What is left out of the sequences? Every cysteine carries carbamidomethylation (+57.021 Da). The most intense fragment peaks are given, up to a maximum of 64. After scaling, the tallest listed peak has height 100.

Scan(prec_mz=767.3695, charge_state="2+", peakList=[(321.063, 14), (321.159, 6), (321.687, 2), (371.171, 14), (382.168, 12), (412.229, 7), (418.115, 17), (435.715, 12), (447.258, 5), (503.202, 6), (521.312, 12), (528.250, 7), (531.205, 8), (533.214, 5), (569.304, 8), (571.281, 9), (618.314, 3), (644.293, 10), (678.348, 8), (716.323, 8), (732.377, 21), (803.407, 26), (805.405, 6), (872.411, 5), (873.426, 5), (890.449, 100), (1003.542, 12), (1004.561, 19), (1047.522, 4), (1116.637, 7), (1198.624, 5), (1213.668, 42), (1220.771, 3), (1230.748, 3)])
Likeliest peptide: CCPLLSAYVASHR
Posterior probability: 0.99
Close rivals: nothing close
Chemical formula: C65H104N20O19S2
Theoretical neutral mass: 1532.7228 Da
Precursor error: +1.1 ppm
Source protein: Golgi resident protein GCP60 (Acbd3, Q8BMP6)
Annotation:
732.377 y6
803.407 y7 +A
890.449 y8 +S
1003.542 y9 +L
1116.637 y10 +L
1213.668 y11 +P
321.063 b2 +CC
418.115 b3 +P
531.205 b4 +L
644.293 b5 +L
873.426 y8-NH3
678.348 y12-H2O++

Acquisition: Sample: Mus musculus. Experimental condition: material: sperm from caudal epididymis; time: 8 weeks old; multiplexed genotypes: Tmem232 knockout and wild type. Digestion was done with trypsin. Spectra were acquired on timsTOF Pro. Processing: isotope clusters collapsed and converted to charge 1; other peaks left as measured.